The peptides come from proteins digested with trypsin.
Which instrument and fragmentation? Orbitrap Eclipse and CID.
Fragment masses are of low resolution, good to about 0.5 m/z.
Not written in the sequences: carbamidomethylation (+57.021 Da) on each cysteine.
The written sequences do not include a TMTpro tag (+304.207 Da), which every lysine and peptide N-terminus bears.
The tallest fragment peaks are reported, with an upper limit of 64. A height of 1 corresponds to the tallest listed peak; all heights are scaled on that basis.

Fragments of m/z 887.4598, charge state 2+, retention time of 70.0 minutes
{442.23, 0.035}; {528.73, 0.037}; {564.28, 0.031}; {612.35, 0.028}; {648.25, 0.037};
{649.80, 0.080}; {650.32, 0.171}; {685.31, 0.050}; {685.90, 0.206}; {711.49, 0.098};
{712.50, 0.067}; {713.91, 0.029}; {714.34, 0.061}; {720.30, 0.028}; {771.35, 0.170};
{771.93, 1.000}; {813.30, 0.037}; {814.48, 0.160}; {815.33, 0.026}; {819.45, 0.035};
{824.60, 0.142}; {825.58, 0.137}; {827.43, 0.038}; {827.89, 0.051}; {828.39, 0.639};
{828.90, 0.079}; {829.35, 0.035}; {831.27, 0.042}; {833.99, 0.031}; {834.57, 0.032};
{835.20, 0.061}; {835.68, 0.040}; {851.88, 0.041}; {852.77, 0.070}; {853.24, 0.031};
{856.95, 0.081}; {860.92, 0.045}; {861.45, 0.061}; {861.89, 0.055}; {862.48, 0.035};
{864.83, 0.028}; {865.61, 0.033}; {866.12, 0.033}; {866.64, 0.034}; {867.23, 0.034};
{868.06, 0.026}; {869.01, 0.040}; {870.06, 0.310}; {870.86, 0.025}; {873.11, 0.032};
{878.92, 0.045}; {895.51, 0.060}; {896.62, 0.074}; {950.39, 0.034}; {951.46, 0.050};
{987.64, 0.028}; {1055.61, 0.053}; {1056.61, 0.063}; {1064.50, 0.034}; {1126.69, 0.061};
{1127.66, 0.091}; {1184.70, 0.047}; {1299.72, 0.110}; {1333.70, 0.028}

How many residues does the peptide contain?
The peptide has 15 residues.

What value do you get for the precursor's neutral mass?
The calculation (m/z − 1.00728) × 2 returns 1772.905 Da.

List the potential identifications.
1. HGLVLACAGDAGDLT - confident

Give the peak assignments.
y7 648.25, y10 950.39, b1 442.23, b3 612.35, b4 711.49, b5 824.60, b6 895.51, b7 1055.61, b8 1126.69, b10++ 650.32, b13++ 771.35, b14++ 828.39, y9-H2O 861.45

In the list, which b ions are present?
b1, b3, b4, b5, b6, b7, b8, b10, b13 and b14.

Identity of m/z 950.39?
The peak at m/z 950.39 belongs to y10, i.e. the last 10 residues (ACAGDAGDLT), charge 1+.

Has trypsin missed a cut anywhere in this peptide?
No missed cleavages.